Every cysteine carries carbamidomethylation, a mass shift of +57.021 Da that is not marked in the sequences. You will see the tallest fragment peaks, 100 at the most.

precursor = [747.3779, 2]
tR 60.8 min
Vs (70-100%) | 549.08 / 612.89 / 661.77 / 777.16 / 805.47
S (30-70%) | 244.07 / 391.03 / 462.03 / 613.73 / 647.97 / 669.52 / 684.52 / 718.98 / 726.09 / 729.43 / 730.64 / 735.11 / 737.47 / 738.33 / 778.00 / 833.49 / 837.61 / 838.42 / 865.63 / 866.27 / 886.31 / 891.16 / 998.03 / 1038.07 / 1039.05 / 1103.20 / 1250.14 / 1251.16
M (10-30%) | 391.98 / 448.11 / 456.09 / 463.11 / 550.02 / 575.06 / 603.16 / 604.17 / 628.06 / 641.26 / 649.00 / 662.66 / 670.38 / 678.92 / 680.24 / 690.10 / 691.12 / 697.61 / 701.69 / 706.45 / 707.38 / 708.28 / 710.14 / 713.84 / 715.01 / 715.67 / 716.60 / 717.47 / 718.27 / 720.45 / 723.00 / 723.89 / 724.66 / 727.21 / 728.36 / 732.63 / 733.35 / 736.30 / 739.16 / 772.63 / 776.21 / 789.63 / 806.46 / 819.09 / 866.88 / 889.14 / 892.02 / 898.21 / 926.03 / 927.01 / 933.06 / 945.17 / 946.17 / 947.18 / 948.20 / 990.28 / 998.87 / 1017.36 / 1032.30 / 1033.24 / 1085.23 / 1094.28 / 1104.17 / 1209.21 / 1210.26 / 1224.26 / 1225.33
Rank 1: GVIWFDQVSAM(ox)PK, probability 0.99
Elemental formula: C69H104N16O19S | Calculated monoisotopic mass: 1492.7384 Da | Error: +1.9 ppm | Explained intensity: 32% | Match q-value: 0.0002 | Order taken from the database: V2-I3, P12-K13
Peaks accounted for: 612.89 [y10(2+)], 549.08 [y5], 738.33 [precursor-H2O(2+)], 391.03 [y3], 462.03 [y4], 891.16 [y8], 647.97 [y6], 244.07 [y2], 1103.20 [b10], 718.98 [y12(2+)], 1038.07 [y9], 945.17 [b8], 1104.17 [b10 13C], 550.02 [y5 13C], 603.16 [b5], 776.21 [y7], 1032.30 [b9], 1224.26 [y10], 649.00 [y6 13C], 456.09 [b4], 718.27 [b6], 1225.33 [y10 13C], 463.11 [y4 13C], 892.02 [y8 13C], 391.98 [y3 13C], 1085.23 [b10-H2O], 575.06 [a5]

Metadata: The proteins underwent trypsin digestion. Fragmentation used: CID. Low-resolution MS/MS; allow 0.5 m/z on fragment masses.